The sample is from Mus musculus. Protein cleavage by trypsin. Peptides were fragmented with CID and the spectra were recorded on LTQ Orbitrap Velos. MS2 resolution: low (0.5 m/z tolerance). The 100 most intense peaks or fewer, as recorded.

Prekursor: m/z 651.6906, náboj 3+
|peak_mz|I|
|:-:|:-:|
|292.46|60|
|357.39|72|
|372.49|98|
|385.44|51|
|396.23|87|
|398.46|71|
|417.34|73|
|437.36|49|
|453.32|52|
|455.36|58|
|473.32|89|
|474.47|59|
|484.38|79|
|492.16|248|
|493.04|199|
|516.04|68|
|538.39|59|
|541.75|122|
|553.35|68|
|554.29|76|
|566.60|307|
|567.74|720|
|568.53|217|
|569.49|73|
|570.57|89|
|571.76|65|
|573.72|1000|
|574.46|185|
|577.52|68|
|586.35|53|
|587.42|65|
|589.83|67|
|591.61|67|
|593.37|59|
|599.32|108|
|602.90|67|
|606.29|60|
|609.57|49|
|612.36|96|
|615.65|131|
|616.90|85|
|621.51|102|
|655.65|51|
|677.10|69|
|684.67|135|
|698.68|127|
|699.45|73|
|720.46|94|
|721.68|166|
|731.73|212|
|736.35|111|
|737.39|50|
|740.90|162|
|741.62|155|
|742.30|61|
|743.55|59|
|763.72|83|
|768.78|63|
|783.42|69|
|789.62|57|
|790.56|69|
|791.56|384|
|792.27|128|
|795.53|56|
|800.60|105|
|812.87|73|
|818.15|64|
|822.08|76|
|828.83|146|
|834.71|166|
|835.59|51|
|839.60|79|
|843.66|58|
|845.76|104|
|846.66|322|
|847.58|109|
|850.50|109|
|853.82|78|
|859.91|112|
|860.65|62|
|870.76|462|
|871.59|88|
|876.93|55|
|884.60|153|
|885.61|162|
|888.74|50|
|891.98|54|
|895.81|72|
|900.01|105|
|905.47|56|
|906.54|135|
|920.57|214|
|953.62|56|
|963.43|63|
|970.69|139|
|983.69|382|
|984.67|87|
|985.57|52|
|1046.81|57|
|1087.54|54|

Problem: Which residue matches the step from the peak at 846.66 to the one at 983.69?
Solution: Peak-to-peak difference 137.03; matches histidine (H), residue mass 137.06.

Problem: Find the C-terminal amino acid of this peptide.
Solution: Residue: lysine (K).

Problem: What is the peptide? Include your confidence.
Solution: YAHTLITAVHDSFVSVGK(+8)
Assignment confidence: 99%
Lower-ranked matches: n/a

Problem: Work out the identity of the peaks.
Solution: 398.46 y_4+, 731.73 y_7+, 846.66 y_8+, 983.69 y_9+, 577.52 y_11++, 684.67 y_13++, 791.56 y_15++, 573.72 y_16+++, 895.81 y_17++, 372.49 b_3+, 473.32 b_4+, 586.35 b_5+, 800.60 b_7+, 970.69 b_9+, 900.01 b_17++, 455.36 b_4-H2O+, 847.58 y_8+ iso1, 984.67 y_9+ iso1

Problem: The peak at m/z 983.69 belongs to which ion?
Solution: The signal at m/z 983.69 corresponds to y_9+, namely the last 9 residues (HDSFVSVGK), charge 1+.